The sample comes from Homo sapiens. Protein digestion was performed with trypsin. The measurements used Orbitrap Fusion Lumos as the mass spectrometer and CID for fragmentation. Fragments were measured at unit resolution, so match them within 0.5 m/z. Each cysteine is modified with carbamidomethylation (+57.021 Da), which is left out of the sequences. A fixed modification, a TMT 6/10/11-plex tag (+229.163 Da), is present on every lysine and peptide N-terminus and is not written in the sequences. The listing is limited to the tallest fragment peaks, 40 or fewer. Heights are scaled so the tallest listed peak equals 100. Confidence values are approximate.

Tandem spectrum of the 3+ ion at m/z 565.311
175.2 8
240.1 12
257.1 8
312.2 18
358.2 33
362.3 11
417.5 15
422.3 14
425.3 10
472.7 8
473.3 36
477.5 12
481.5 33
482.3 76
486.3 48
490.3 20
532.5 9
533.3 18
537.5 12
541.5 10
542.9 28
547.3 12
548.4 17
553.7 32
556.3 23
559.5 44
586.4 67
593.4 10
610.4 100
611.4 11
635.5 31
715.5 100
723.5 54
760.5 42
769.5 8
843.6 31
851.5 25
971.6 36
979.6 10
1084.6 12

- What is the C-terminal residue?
  Arginine, symbol R.

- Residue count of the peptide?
  12 residues.

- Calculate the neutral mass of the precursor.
  In daltons, 1692.911, from (m/z − 1.00728) × 3.

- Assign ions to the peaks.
  y1 (175.2), y2 (312.2), y3 (425.3), y4 (482.3), y5 (610.4), y6 (723.5), y6 2+ (362.3), y7 (851.5), y8 (979.6), y8 2+ (490.3), b2 (473.3), b3 (586.4), b4 (715.5), b5 (843.6), b5 2+ (422.3), b6 (971.6), b6 2+ (486.3), b7 (1084.6), b7 2+ (542.9), b9 2+ (635.5), b11 2+ (760.5), y5-NH3 (593.4), b6-H2O 2+ (477.5), p-H2O 3+ (559.5)

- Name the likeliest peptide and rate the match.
  DQLEQQLQGLHR (very strong)

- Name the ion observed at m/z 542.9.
  At m/z 542.9: b7 2+, corresponding to the first 7 residues (DQLEQQL), charge 2+.

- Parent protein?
  Centrosome-associated protein CEP250 (CEP250, Q9BV73), residues 1753 to 1764.